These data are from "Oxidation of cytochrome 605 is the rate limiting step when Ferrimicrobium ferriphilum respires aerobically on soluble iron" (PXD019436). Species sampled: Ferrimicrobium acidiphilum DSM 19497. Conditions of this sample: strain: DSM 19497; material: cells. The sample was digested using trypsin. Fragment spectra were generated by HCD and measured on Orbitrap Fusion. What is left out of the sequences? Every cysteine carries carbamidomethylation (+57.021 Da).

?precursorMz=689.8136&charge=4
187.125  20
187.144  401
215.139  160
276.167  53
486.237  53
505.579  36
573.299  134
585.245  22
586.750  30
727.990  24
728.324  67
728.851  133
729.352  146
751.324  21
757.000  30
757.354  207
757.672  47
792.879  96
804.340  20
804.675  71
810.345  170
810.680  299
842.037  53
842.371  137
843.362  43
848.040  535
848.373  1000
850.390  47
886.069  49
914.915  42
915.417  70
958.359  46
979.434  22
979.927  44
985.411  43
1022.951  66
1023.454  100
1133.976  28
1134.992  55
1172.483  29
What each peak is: y2 (276.167); y5 (573.299); y12²⁺ (728.851); y12³⁺ (486.237); y13²⁺ (757.354); y14²⁺ (792.879); y15²⁺ (850.390); y16²⁺ (914.915); y17²⁺ (979.434); y18²⁺ (1022.951); y19³⁺ (727.990); y20²⁺ (1134.992); y20³⁺ (757.000); y21³⁺ (810.345); y22³⁺ (848.040); b2 (215.139); b10 (1172.483); b10²⁺ (586.750); a2 (187.144); y12²⁺ isotope (729.352); y21³⁺ isotope (810.680); y22³⁺ isotope (848.373); y16²⁺ isotope (915.417); y18²⁺ isotope (1023.454)
Sequences that fit:
1) TLICSHSEEDAGPTNNWRDPAETR: 99%
Modifications: only the fixed ones; Formula: C113H174N36O43S; Calculated mass: 2755.2256 Da; Bonds covered: 13 of 23; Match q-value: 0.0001; From protein: Phosphoenolpyruvate carboxykinase [GTP] (pckG, A0A0D8FW99); Organism: Ferrimicrobium acidiphilum; Residues the ladder does not order: T1-L2, P13-D19, P20-E22, T23-R24